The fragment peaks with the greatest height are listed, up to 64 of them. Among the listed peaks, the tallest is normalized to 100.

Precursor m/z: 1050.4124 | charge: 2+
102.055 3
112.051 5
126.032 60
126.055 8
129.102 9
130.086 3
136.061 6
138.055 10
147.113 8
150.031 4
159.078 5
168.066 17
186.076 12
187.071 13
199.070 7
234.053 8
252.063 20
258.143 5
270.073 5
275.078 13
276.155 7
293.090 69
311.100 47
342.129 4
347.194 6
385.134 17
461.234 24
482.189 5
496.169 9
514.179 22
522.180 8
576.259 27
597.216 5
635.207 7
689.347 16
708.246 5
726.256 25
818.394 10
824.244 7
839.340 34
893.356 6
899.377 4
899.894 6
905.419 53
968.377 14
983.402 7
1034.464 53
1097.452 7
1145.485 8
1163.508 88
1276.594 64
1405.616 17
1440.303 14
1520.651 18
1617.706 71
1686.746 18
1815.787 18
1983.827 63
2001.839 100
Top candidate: DAES(ph)PDELEESELDNAEK
Est. probability: 99%
Modifications: phosphorylation on S4
Formula: C81H127N20O43P
Error: -0.0 ppm
Explained intensity: 54%
Source protein: Enhancer of mRNA-decapping protein 4 (A0A913YNN4)
Observed mass: 2098.810 Da
Specificity: one end was not made by the enzyme
Residues the ladder does not order: D1-A2, E3-S4
Fragment ions: imm. E 102.055; y(1)-H2O+ 129.102; y(1)-NH3+ 130.086; y(1)+ 147.113; a(2)+ 159.078; b(2)+ 187.071; y(2)-H2O+ 258.143; y(2)+ 276.155; int(PDE) 342.129; y(3)+ 347.194; b(4)-H3PO4+ 385.134; y(4)+ 461.234; b(5)-H3PO4+ 482.189; y(5)+ 576.259; b(6)-H3PO4+ 597.216; y(6)+ 689.347; b(7)-H3PO4+ 726.256; y(7)+ 818.394; b(7)+ 824.244; b(8)-H3PO4+ 839.340; y(8)+ 905.419; b(9)-H3PO4+ 968.377; y(9)+ 1034.464; y(10)-H2O+ 1145.485; y(10)+ 1163.508; y(11)+ 1276.594; y(12)+ 1405.616; y(13)+ 1520.651; y(14)+ 1617.706; y(15)-H3PO4+ 1686.746; y(16)-H3PO4+ 1815.787

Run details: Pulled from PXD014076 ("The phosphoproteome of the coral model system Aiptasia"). In terms of species, the sample is from Exaiptasia diaphana. Protein cleavage by trypsin. Fragment m/z values are singly charged equivalents where a charge could be assigned, and as recorded otherwise.